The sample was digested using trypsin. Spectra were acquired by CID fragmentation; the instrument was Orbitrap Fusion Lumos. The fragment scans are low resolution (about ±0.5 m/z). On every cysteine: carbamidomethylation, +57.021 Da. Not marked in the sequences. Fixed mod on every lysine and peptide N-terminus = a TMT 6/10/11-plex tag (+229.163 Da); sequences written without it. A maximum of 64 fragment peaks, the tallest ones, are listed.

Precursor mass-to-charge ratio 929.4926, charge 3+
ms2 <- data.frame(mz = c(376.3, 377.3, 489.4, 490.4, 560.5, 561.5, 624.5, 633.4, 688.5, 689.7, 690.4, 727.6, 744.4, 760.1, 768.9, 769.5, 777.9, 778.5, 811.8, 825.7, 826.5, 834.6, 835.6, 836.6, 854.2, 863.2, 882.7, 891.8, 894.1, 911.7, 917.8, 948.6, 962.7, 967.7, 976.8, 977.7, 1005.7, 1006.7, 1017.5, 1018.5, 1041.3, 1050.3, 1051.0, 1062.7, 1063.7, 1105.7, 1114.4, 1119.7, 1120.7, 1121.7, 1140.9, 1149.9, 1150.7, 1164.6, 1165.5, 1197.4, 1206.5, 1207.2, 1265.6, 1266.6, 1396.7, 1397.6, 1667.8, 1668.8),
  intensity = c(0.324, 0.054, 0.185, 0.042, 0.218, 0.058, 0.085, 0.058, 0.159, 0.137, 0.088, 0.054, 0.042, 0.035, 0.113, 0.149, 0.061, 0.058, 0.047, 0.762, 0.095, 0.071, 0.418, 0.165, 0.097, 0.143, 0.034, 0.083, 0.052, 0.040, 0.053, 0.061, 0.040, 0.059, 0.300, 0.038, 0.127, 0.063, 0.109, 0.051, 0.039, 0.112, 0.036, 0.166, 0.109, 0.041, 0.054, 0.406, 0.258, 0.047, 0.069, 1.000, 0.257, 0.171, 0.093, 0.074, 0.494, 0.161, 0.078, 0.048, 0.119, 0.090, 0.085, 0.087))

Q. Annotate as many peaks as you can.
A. 376.3 y1, 489.4 y2, 560.5 y3, 688.5 y4, 835.6 y5, 948.6 y6, 1005.7 y7, 1062.7 y8, 1119.7 y9, 1017.5 b8, 1164.6 b9, 1265.6 b10, 633.4 b10^2, 1396.7 b11, 727.6 b12^2, 777.9 b13^2, 1667.8 b14, 834.6 b14^2, 863.2 b15^2, 891.8 b16^2, 976.8 b18^2, 1050.3 b19^2, 1114.4 b20^2, 1149.9 b21^2, 1206.5 b22^2, 768.9 b13-H2O^2, 825.7 b14-H2O^2, 854.2 b15-H2O^2, 882.7 b16-H2O^2, 967.7 b18-H2O^2, 377.3 y1+i, 490.4 y2+i, 561.5 y3+i, 836.6 y5+i, 1006.7 y7+i, 1018.5 b8+i, 1063.7 y8+i, 1120.7 y9+i, 1165.5 b9+i, 1266.6 b10+i, 1397.6 b11+i, 1668.8 b14+i

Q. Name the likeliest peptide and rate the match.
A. IVDDCGGAFTMGTIGGGIFQAIK (99%)

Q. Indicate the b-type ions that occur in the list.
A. b8, b9, b10, b11, b12, b13, b14, b15, b16, b18, b19, b20, b21 and b22.

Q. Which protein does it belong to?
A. Mitochondrial import inner membrane translocase subunit Tim17-A (TIMM17A, Q99595), residues 13 to 35.